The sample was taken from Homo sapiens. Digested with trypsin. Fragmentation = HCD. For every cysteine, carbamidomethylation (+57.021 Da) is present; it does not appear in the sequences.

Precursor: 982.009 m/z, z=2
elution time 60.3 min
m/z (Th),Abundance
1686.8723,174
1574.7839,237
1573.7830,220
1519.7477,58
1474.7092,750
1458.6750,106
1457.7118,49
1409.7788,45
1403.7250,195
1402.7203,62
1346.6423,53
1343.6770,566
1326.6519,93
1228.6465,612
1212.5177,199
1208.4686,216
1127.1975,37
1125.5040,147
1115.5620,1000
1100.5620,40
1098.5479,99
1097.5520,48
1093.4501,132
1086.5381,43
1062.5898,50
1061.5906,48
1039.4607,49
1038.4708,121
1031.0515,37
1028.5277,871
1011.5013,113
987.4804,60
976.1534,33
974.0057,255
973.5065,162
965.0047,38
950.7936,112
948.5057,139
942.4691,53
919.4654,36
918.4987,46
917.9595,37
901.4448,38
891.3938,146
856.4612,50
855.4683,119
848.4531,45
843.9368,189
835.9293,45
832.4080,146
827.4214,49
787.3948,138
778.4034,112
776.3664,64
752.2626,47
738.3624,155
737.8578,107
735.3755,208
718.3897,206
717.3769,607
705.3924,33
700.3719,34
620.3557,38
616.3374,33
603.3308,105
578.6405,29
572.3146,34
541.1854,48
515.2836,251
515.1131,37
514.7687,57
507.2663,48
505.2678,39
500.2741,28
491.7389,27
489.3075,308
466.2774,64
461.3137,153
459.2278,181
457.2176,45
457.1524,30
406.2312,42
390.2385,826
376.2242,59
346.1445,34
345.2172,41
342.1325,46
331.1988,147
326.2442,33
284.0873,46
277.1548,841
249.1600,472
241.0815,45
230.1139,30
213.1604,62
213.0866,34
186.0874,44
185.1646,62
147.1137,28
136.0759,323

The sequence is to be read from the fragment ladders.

The uncharged mass of the precursor at m/z 982.009 (2+) is 1962.003 Da.

y ions, from the C-terminus, starting at water plus a proton (19.018):
y1 147.1137: +128.0959 = K
y3 466.2774: +319.1637 = tentatively R + Y, order unknown
y4 603.3308: +137.0534 = H
y5 717.3769: +114.0461 = N
y6 832.4080: +115.0311 = D
y8 1028.5277: +196.1197 = tentatively P + V, order unknown
y9 1115.5620: +87.0343 = S
y10 1228.6465: +113.0845 = L/I
y11 1343.6770: +115.0305 = D
y12 1474.7092: +131.0322 = M
y13 1573.7830: +99.0738 = V
y14 1686.8723: +113.0893 = L/I
What remains between the final y ion and the whole peptide (MH+)? 276.14 = tentatively L/I + Y, order unknown

b-ion series, N-terminus onward, starting at 1.007 (a proton):
b2 277.1548: +276.1475 = tentatively L/I + Y, order unknown
b3 390.2385: +113.0837 = L/I
b4 489.3075: +99.0690 = V
b5 620.3557: +131.0482 = M
b6 735.3755: +115.0198 = D
b7 848.4531: +113.0776 = L/I

Sequence with mass gaps: {276.1475}LVMDLS{196.1197}DNH{319.1637}K. I and L are not distinguished.

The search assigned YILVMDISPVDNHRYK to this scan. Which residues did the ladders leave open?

YI weighs 276.147, for the gap of 276.1475.
PV weighs 196.121, for the gap of 196.1197.
RY weighs 319.164, for the gap of 319.1637.
Whole peptide: calculated 1962.003 Da, measured 1962.003.

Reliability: very high
Explained peaks:
* 1115.5620 = y9
* 1028.5277 = y8
* 277.1548 = b2
* 390.2385 = b3
* 1474.7092 = y12
* 1228.6465 = y10
* 717.3769 = y5
* 1343.6770 = y11
* 249.1600 = a2
* 136.0759 = Y immonium
* 489.3075 = b4
* 974.0057 = precursor-NH3++ isotope
* 1574.7839 = y13 isotope
* 1573.7830 = y13
* 735.3755 = b6
* 843.9368 = y14++
* 459.2278 = internal LVMD
* 1686.8723 = y14
* 973.5065 = precursor-NH3++
* 738.3624 = y12++ isotope
* 461.3137 = a4
* 832.4080 = y6
* 787.3948 = y13++
* 1011.5013 = y8-NH3
* 737.8578 = y12++
* 603.3308 = y4
* 1326.6519 = y11-NH3
* 466.2774 = y3
* 213.1604 = internal LV
* 185.1646 = internal LV-CO
* 514.7687 = y8++
* 827.4214 = b14++
* 1097.5520 = y9-H2O
* 848.4531 = b7
* 620.3557 = b5
* 346.1445 = internal VMD
* 326.2442 = internal ILV
* 147.1137 = y1